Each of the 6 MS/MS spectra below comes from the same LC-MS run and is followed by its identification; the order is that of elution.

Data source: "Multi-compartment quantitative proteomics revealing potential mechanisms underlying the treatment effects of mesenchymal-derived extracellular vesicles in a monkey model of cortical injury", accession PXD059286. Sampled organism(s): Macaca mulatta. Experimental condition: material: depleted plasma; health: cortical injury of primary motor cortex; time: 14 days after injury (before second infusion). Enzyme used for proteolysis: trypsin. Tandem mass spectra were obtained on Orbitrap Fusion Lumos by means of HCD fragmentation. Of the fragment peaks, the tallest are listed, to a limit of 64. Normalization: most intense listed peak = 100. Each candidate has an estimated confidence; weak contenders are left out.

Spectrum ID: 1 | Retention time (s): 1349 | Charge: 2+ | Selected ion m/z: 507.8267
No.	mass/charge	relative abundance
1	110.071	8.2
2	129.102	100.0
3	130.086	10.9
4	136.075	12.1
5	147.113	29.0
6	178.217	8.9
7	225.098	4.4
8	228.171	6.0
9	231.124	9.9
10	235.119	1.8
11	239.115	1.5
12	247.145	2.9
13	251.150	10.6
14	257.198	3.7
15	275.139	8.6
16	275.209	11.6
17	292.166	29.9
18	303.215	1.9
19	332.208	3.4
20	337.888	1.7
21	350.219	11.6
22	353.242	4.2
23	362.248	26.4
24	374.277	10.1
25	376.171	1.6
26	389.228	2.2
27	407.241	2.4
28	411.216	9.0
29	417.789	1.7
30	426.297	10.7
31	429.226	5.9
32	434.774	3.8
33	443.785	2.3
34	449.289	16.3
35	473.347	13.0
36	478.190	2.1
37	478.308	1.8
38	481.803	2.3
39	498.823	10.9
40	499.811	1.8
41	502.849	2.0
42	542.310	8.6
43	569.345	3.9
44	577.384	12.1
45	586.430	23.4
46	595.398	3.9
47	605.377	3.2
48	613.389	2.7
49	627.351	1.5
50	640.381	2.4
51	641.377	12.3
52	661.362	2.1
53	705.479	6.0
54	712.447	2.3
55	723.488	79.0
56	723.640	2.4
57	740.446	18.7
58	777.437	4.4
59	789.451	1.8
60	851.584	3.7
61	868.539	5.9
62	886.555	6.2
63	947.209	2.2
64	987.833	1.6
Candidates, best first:
* YKHLVVKK [very high, 99%]
Intensity explained: 81%
Neutral mass: 1013.639 Da
Ions assigned:
- H immonium, 110.07
- y1-H2O, 129.10
- y1-NH3, 130.09
- Y immonium, 136.08
- y1, 147.11
- int VK, 228.17
- int HL, 251.15
- y2-H2O, 257.20
- b2-NH3, 275.14
- y2, 275.21
- b2, 292.17
- int HLV, 350.22
- y6(2+), 362.25
- y3, 374.28
- b3-H2O, 411.22
- y7(2+), 426.30
- b3, 429.23
- b7(2+), 434.77
- int HLVV, 449.29
- y4, 473.35
- parent-H2O(2+), 498.82
- b4, 542.31
- y5, 586.43
- b5, 641.38
- a6, 712.45
- y6, 723.49
- b6, 740.45
- y7, 851.58
- b7, 868.54
Probable co-eluting peptide: THHAPLSPR/2 at m/z 508.28, with b2 239.12, b3 376.17, y5 569.35, y6 640.38, y7 777.44

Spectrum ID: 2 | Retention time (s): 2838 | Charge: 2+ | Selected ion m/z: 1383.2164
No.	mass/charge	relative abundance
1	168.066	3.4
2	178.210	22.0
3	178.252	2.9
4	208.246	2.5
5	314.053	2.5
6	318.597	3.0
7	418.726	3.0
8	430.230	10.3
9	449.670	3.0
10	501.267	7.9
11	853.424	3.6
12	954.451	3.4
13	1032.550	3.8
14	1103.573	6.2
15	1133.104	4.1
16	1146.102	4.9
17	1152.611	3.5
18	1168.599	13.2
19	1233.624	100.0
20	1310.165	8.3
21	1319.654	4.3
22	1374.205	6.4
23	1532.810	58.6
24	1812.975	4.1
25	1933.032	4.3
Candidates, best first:
* YSKNILDRQDPPSVVVTSHQAPGEK [high, 90%]
Intensity explained: 76%
Neutral mass: 2764.418 Da
Ions assigned:
- y4, 430.23
- y5, 501.27
- y8, 853.42
- y9, 954.45
- b20(2+), 1133.10
- y11, 1152.61
- b21(2+), 1168.60
- b10, 1233.62
- b24(2+), 1310.17
- parent-H2O(2+), 1374.21
- y15, 1532.81

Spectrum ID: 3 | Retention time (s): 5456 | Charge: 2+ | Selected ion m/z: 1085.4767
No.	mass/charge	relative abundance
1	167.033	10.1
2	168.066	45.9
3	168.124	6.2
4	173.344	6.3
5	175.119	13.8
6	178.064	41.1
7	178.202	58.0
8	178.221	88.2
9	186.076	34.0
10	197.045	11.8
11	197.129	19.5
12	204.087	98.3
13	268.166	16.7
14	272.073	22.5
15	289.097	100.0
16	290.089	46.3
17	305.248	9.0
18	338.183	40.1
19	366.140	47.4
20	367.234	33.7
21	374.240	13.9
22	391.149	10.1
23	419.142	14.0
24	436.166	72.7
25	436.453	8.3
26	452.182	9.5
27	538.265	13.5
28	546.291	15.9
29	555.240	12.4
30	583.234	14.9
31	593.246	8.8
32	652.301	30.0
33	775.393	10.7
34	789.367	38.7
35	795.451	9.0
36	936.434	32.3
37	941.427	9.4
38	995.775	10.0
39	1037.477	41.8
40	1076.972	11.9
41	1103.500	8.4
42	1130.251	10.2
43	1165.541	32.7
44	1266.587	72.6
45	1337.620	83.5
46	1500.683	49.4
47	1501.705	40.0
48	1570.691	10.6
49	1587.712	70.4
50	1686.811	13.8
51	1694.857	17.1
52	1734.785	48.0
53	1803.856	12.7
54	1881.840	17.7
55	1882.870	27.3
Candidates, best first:
* C(+57.02)QFFSYATQTFHNAEYR [very high, 99%]
Intensity explained: 52%
Neutral mass: 2168.939 Da
Ions assigned:
- y1, 175.12
- b2-NH3, 272.07
- b2, 289.10
- y2, 338.18
- b3-NH3, 419.14
- b3, 436.17
- y4, 538.27
- a4, 555.24
- b4, 583.23
- y5, 652.30
- y6, 789.37
- y7, 936.43
- y15(2+), 941.43
- y8, 1037.48
- parent-NH3(2+), 1076.97
- y9, 1165.54
- y10, 1266.59
- y11, 1337.62
- y12, 1500.68
- y13-NH3, 1570.69
- y13, 1587.71
- y14, 1734.79
- y15, 1881.84
Probable co-eluting peptide: VPVAVQGEDAVQSLTQGDGVAK/2 at m/z 1084.57, with b2 197.13, b4 367.23, y4 374.24, y6 546.29, y8 775.39

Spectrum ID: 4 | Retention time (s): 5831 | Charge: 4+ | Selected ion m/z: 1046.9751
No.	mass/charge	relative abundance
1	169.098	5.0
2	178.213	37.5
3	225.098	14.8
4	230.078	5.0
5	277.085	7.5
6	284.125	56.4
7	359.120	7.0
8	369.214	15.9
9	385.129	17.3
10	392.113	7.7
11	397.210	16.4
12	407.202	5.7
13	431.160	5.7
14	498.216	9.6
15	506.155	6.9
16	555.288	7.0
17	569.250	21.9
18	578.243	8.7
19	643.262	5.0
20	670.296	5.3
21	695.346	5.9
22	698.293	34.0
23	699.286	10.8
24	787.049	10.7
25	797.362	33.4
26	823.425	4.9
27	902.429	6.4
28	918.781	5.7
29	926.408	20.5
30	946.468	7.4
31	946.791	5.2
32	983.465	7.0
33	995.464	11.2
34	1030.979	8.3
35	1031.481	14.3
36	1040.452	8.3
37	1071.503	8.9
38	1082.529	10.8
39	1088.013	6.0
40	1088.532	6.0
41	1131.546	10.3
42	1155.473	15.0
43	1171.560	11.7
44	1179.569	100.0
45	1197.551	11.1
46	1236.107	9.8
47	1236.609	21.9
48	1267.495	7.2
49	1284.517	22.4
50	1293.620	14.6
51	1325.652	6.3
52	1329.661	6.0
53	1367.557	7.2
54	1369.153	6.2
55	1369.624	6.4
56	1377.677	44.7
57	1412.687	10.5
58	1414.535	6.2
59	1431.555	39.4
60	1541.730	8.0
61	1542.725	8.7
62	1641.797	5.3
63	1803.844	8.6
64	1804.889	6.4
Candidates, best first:
* SHC(+57.02)LAEVENDEM(+15.99)PADLPSLAADYVESKDVC(+57.02)KNYAEAK [very high, 99%]
Intensity explained: 82%
Neutral mass: 4183.871 Da
Ions assigned:
- int PA, 169.10
- b2, 225.10
- int ND, 230.08
- int EM(+15.99), 277.09
- int PAD, 284.13
- int END, 359.12
- int PSLA, 369.21
- b3, 385.13
- int DEM(+15.99), 392.11
- int PADL, 397.21
- int M(+15.99)PAD, 431.16
- b4, 498.22
- int NDEM(+15.99), 506.16
- b5, 569.25
- b10(2+), 578.24
- a6, 670.30
- y6, 695.35
- b6, 698.29
- b7, 797.36
- y7, 823.43
- y15(2+), 902.43
- y25(3+), 918.78
- b8, 926.41
- y8, 983.47
- y17(2+), 995.46
- y18(2+), 1030.98
- y18(2+) iso1, 1031.48
- b9, 1040.45
- y9, 1082.53
- b10, 1155.47
- y21(2+), 1179.57
- y10, 1197.55
- y22(2+), 1236.11
- y22(2+) iso1, 1236.61
- b11-NH3, 1267.50
- b11, 1284.52
- y23(2+), 1293.62
- y11, 1325.65
- b12-CH4SO, 1367.56
- y25-NH3(2+), 1369.15
- y25(2+), 1377.68
- y12, 1412.69
- b12-NH3, 1414.54
- b12, 1431.56
- y13, 1541.73
- y13 iso1, 1542.73
- y15, 1803.84

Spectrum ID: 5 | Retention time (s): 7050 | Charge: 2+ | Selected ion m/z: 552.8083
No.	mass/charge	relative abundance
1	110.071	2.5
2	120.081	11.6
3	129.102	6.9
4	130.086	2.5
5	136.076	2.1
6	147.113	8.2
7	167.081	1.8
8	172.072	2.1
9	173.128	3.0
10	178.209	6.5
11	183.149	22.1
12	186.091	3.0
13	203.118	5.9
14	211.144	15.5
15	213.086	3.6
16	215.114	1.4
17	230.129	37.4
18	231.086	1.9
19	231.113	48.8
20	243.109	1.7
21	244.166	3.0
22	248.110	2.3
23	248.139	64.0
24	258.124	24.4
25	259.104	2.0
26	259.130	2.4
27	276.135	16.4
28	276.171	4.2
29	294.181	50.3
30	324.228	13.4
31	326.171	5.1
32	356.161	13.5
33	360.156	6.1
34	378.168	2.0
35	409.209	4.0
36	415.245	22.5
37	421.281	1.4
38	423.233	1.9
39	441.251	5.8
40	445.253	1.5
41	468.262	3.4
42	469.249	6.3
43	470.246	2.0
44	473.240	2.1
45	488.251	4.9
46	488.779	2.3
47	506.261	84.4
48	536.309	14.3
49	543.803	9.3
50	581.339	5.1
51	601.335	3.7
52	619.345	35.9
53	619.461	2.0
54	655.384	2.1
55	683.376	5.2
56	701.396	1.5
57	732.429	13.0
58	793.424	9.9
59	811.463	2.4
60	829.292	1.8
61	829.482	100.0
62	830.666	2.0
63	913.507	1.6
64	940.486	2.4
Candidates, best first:
* QFPILPDFK [very high, 99%]
Intensity explained: 79%
Neutral mass: 1103.602 Da
Ions assigned:
- F immonium, 120.08
- y1-H2O, 129.10
- y1-NH3, 130.09
- y1, 147.11
- int PI-CO, 183.15
- int PI, 211.14
- int PD, 213.09
- a2, 248.14
- b2-H2O, 258.12
- b2, 276.14
- y2-H2O, 276.17
- y2, 294.18
- int PIL, 324.23
- int LPD, 326.17
- b3-NH3, 356.16
- int PDF, 360.16
- y3, 409.21
- y7(2+), 415.25
- int PILP, 421.28
- b4-H2O, 468.26
- b4-NH3, 469.25
- int LPDF, 473.24
- y4-H2O, 488.25
- y8(2+), 488.78
- y4, 506.26
- int PILPD, 536.31
- parent-H2O(2+), 543.80
- b5-H2O, 581.34
- y5-H2O, 601.34
- y5, 619.35
- int PILPDF, 683.38
- y6, 732.43
- b7-H2O, 793.42
- y7, 829.48
- b8-H2O, 940.49

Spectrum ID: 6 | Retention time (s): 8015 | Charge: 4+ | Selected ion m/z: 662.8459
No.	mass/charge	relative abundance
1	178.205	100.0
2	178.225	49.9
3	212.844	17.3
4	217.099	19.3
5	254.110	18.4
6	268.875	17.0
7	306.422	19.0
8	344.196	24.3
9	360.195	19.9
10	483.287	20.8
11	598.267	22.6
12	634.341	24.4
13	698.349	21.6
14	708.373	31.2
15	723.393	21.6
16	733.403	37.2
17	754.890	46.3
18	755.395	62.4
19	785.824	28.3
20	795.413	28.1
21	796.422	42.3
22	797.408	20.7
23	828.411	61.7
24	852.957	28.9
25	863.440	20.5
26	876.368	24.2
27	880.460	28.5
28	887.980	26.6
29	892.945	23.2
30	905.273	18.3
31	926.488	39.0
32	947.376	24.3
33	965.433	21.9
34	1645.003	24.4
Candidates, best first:
* FNKPFVFLM(+15.99)IEQNTKSPLFM(+15.99)GK [high, 90%]
Intensity explained: 41%
Neutral mass: 2647.354 Da
Ions assigned:
- int PFV, 344.20
- b5, 634.34
- y12(2+), 698.35
- y6, 708.37
- b6, 733.40
- y13(2+), 754.89
- y13(2+) iso1, 755.40
- y7, 795.41
- y20(3+), 796.42
- y14(2+), 828.41
- b14(2+), 863.44
- b7, 880.46